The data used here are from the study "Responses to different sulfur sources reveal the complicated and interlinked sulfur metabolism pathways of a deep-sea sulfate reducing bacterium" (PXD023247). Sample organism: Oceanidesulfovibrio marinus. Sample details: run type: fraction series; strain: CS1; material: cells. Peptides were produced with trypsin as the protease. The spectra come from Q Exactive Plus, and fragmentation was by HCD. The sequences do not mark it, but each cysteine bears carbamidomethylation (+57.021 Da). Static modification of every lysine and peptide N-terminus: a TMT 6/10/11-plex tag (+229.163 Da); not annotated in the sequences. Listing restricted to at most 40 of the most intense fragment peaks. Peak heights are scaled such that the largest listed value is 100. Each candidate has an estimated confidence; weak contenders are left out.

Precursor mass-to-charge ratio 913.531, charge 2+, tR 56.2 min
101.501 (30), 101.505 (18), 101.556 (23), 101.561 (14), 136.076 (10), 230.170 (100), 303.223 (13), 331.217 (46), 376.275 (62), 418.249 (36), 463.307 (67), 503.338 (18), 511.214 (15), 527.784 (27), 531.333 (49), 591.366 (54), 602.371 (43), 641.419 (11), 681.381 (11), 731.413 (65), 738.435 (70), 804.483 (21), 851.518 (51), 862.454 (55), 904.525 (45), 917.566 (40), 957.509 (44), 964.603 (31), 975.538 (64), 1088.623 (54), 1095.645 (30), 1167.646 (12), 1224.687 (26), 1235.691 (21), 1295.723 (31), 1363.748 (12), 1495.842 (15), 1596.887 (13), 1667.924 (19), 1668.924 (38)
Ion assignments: 376.28 y1+; 463.31 y2+; 591.37 y3+; 738.44 y4+; 851.52 y5+; 964.60 y6+; 1095.65 y7+; 1224.69 y8+; 1295.72 y9+; 1495.84 y11+; 331.22 b1+; 418.25 b2+; 531.33 b3+; 602.37 b4+; 731.41 b5+; 862.45 b6+; 975.54 b7+; 1088.62 b8+; 1235.69 b9+; 1363.75 b10+; 303.22 a1+; 503.34 a3+; 904.53 prec-H2O++; 230.17 intact tag
ID: TSLAEMLLFQSK
Chance of being right: 0.99
Mods: only the fixed ones; Molecular formula: C77[13C]8H142N16[15N]2O23S; Explained intensity: 75%; Bond coverage: 11 of 11; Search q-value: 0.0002; Source protein: Elongation factor G (fusA, A0A6P1ZPD8); Species: Oceanidesulfovibrio marinus; Order not shown by the fragments: none